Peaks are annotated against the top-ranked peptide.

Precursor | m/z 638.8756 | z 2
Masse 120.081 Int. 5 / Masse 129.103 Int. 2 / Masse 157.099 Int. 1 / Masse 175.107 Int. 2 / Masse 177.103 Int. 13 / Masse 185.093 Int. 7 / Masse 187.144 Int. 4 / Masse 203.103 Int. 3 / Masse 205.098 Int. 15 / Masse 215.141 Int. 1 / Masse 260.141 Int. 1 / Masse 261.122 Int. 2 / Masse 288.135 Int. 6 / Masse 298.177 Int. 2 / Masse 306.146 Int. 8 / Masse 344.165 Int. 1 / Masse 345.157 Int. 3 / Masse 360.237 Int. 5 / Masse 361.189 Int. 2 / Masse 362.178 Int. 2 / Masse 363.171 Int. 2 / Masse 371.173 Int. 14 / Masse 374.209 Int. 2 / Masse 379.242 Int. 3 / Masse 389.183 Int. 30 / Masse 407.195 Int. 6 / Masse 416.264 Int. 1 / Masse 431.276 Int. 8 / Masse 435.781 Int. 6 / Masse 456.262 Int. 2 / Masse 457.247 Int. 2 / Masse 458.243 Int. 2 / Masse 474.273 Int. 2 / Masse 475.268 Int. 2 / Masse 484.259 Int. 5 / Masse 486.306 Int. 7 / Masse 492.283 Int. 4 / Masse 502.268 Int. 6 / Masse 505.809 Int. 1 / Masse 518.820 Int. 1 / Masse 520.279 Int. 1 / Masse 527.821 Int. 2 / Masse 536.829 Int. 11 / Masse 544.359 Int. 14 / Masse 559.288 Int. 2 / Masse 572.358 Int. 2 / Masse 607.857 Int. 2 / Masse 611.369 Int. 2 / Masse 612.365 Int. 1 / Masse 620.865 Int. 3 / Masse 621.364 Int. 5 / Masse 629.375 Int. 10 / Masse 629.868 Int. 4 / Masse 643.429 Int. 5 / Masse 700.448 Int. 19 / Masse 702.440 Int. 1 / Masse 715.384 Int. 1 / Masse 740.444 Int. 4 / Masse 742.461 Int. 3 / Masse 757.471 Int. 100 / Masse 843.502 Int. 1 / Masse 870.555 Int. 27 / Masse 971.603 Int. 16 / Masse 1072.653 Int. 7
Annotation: 360.24 is y(3) | 431.28 is y(4) | 544.36 is y(5) | 643.43 is y(6) | 700.45 is y(7) | 757.47 is y(8) | 379.24 is y(8)++ | 870.56 is y(9) | 435.78 is y(9)++ | 971.60 is y(10) | 486.31 is y(10)++ | 1072.65 is y(11) | 536.83 is y(11)++ | 205.10 is b(2) | 306.15 is b(3) | 407.20 is b(4) | 520.28 is b(5) | 129.10 is y(1)-H2O | 740.44 is y(8)-NH3 | 527.82 is y(11)-H2O++ | 288.14 is b(3)-H2O | 389.18 is b(4)-H2O | 502.27 is b(5)-H2O | 559.29 is b(6)-H2O | 715.38 is b(8)-H2O | 177.10 is a(2) | 492.28 is a(5) | 629.87 is precursor-H2O++ | 157.10 is int. GV | 175.11 is int. TT-CO | 185.09 is int. TT-H2O | 187.14 is int. TI-CO | 203.10 is int. TT | 215.14 is int. TI | 120.08 is Imm-F
Best match: GFTTIGGVLAGRK (confidence 99%)
PTMs: none
Molecular formula: C57H97N17O16
Calculated monoisotopic mass: 1275.7299 Da
Precursor error: +5.3 ppm
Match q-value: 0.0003
Protein match: Ferredoxin oxidoreductase (GFC01_08280, A0A6N7IS17)
Precursor neutral mass: 1275.737 Da
Order not fixed by the main ion series: G1-F2, G11-K13

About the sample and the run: Derived from Desulfofundulus sp. TPOSR. Recorded for this sample: strain: TPOSR (DSM 110707); genome: GCF_011393055.1; material: cells; treatment: lactate (20 mM) as electron donor; time: mid-exponential phase. Proteins were proteolysed with trypsin. These are HCD spectra acquired on Orbitrap Exploris 480.